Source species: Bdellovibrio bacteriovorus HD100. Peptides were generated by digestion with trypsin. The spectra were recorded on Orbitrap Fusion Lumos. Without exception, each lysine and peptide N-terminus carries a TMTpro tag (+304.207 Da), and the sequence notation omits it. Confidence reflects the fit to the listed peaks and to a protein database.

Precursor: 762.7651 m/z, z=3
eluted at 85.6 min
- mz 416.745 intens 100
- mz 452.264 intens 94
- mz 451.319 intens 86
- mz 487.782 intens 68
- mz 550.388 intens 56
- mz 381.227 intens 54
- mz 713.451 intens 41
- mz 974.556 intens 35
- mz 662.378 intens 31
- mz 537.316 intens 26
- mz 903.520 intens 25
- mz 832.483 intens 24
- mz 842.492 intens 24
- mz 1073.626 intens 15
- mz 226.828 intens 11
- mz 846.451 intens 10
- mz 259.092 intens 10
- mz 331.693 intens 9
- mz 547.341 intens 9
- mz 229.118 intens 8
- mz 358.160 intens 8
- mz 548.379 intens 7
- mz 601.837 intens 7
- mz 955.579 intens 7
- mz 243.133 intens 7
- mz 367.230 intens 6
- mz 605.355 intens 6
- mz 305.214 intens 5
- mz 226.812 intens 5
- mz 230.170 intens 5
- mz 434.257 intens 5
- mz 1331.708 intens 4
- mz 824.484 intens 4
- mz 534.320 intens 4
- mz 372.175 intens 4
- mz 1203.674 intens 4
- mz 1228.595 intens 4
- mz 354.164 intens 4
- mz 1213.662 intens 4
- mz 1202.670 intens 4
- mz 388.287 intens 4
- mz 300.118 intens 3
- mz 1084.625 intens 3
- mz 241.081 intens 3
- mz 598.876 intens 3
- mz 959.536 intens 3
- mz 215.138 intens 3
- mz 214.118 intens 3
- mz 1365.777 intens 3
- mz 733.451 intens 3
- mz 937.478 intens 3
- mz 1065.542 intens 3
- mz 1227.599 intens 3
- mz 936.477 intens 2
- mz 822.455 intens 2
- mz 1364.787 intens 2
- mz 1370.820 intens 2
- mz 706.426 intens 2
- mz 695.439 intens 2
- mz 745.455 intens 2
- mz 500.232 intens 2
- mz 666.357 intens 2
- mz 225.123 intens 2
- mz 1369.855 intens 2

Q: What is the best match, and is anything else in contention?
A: {"TQAGVAAAVEELEYVK": "99%"}

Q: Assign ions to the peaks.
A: 214.12: int. AAA, 215.14: int. EL-CO, 225.12: int. EL-H2O, 229.12: int. VE, 241.08: int. EE-H2O, 243.13: int. EL, 259.09: int. EE, 305.21: intact tag, 354.16: int. EEL-H2O, 358.16: int. VEE, 372.18: int. EEL, 451.32: y1, 534.32: b2, 550.39: y2, 605.36: b3, 662.38: b4, 695.44: y3-H2O, 713.45: y3, 824.48: y4-H2O, 832.48: b6, 842.49: y4, 903.52: b7, 955.58: y5, 974.56: b8, 1073.63: b9, 1084.63: y6, 1202.67: b10, 1203.67: b10 iso1, 1213.66: y7, 1331.71: b11
Further peaks fit a co-eluting peptide: EIPSDIVYQDDLVTAFR/3 at m/z 762.40, with 547.34: b2, 706.43: y6, 846.45: b5, 936.48: y8, 959.54: b6, 1227.60: y10